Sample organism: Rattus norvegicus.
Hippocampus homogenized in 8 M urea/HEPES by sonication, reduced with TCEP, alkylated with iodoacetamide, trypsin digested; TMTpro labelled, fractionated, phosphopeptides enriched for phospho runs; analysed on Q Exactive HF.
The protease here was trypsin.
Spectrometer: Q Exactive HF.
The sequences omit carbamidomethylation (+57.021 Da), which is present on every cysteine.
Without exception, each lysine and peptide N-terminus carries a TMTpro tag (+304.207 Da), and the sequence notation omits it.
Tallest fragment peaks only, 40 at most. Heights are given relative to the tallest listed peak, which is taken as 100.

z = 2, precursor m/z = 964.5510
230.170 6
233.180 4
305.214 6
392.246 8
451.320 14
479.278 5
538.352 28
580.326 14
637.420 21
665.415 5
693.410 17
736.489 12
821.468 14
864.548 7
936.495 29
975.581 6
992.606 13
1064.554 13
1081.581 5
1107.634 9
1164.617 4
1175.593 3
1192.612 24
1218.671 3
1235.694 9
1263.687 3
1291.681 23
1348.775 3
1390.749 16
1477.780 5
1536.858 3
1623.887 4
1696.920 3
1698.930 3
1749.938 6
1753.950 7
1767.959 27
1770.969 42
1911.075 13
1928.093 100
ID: SSTIQDQQVVSK
Confidence in the match: confident, 99%
Precursor error: +0.2 ppm | Intensity explained: 78% | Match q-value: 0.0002 | Protein match: Wiskott-Aldrich syndrome protein family member (Wasf3, M0R7F3) | Neutral mass: 1927.087 Da | Order not shown by the fragments: none
Identified fragments: y1+ at 451.32 | y2+ at 538.35 | y3+ at 637.42 | y4+ at 736.49 | y5+ at 864.55 | y6+ at 992.61 | y7+ at 1107.63 | y8+ at 1235.69 | y9+ at 1348.78 | y11+ at 1536.86 | b1+ at 392.25 | b2+ at 479.28 | b3+ at 580.33 | b4+ at 693.41 | b5+ at 821.47 | b6+ at 936.50 | b7+ at 1064.55 | b8+ at 1192.61 | b9+ at 1291.68 | b10+ at 1390.75 | b11+ at 1477.78 | y6-NH3+ at 975.58 | y8-NH3+ at 1218.67 | b8-NH3+ at 1175.59 | a4+ at 665.42 | a8+ at 1164.62 | a9+ at 1263.69 | precursor+ at 1928.09 | whole tag at 305.21